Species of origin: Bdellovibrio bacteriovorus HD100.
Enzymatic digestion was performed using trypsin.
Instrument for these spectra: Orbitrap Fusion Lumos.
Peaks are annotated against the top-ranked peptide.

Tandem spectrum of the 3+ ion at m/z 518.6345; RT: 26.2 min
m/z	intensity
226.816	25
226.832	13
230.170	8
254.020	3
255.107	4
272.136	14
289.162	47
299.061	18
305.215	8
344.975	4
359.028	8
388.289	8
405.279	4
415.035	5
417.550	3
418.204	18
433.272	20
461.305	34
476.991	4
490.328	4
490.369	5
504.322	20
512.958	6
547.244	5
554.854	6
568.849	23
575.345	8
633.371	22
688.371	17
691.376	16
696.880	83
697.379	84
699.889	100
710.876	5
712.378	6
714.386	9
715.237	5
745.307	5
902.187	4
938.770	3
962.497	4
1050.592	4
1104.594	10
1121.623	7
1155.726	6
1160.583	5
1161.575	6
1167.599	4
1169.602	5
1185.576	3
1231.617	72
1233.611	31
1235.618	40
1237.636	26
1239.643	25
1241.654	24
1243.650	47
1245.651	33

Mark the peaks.
289.162: y2; 418.204: y3; 547.244: y4; 1050.592: y6; 1121.623: y7; 433.272: b1; 575.345: b3; 568.849: b5(2+); 633.371: b6(2+); 272.136: y2-17; 1104.594: y7-17; 405.279: a1; 512.958: parent-17(3+); 305.215: whole tag

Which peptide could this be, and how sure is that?
[+304.2071]-QAAK[+304.2071]EENR
Confidence: 99%

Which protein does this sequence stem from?
cysteine synthase (Bd1710, Q6MMC6), residues 277 to 284.

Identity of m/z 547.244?
The peak at m/z 547.244 is y4: the last 4 residues (EENR), charge 1+.

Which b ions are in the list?
b1, b3, b5 and b6.

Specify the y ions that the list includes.
y2, y3, y4, y6 and y7.